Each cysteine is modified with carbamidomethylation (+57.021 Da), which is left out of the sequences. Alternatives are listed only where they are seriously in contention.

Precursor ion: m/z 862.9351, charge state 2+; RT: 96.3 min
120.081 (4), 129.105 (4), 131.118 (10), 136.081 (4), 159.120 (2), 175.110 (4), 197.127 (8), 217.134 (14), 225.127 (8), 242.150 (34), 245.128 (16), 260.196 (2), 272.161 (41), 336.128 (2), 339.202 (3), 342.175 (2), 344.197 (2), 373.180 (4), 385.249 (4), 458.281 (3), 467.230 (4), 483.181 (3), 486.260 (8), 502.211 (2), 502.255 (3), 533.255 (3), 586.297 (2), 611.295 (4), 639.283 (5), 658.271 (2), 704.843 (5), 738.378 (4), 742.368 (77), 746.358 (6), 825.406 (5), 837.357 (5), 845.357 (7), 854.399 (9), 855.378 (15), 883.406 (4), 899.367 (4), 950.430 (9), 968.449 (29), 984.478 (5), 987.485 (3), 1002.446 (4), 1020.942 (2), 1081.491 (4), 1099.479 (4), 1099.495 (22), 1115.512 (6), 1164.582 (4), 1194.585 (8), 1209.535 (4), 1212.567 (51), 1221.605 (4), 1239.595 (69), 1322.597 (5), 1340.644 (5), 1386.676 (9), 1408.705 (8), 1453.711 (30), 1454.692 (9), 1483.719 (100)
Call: LQPFPFQEHTDLPVG (firm)
PTMs: none
Elemental formula: C81H117N19O23
Monoisotopic mass: 1723.8570 Da
Precursor mass error: -0.8 ppm
Intensity explained: 61%
Cleavages seen: 8 of 14
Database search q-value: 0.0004
Specificity: one end was not made by the enzyme
Ions assigned: y(2) 175.110; y(3) 272.161; y(4) 385.249; y(7) 738.378; y(11) 1239.595; y(12) 1386.676; y(13) 1483.719; y(13)^2+ 742.368; b(2) 242.150; b(3) 339.202; b(8) 987.485; b(11) 1340.644; b(12) 1453.711; b(14)^2+ 825.406; y(11)-H2O 1221.605; y(11)-H2O^2+ 611.295; b(2)-NH3 225.127; b(11)-H2O 1322.597; internal PV 197.127; internal PF-CO 217.134; internal PF 245.128; internal EHTD 483.181; imm(F) 120.081

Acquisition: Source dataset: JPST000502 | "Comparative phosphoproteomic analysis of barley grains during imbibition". Conditions of this sample: organism: Hordeum vulgare; strain: Golden Promise; material: embryo; extract: phosphopeptide enrichment (HAMMOC, titania). enzyme=trypsin. Acquisition instrument: TripleTOF 5600.